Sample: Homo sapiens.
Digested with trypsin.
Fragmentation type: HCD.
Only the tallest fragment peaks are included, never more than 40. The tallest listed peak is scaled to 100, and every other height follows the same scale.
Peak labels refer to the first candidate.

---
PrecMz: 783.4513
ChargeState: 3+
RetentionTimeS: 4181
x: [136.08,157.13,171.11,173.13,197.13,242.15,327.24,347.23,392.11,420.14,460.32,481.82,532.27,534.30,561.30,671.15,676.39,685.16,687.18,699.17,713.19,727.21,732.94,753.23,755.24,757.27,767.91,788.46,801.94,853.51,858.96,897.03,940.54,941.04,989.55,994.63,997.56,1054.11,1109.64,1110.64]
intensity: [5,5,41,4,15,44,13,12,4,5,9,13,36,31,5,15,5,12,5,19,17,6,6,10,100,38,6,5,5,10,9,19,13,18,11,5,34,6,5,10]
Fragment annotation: b3+ 242.15; b2+ 171.11; b10+ 997.56; y15++ 897.03; y16++ iso1 941.04; y16++ 940.54; y3+ 347.23; y14++ 853.51; b11+ 1110.64; y4+ 460.32; y12++ 732.94; y18++ 1054.11; y11++ 676.39; y8+ 994.63; y9+ 1109.64; y13-NH3++ 788.46
Proposed peptide: LGALNSSLQLLEDRLHQLSLK [high]
Calculated monoisotopic mass: 2347.3223 Da
Mass error: +4.1 ppm
Intensity explained: 38%
Bond coverage: 12 of 20
From protein: EMILIN-1 (EMILIN1, Q9Y6C2)
Taxon: Homo sapiens
Residues whose order the peaks leave open: L1-G2, L4-N5, L8-Q9, R14-Q17, S19-K21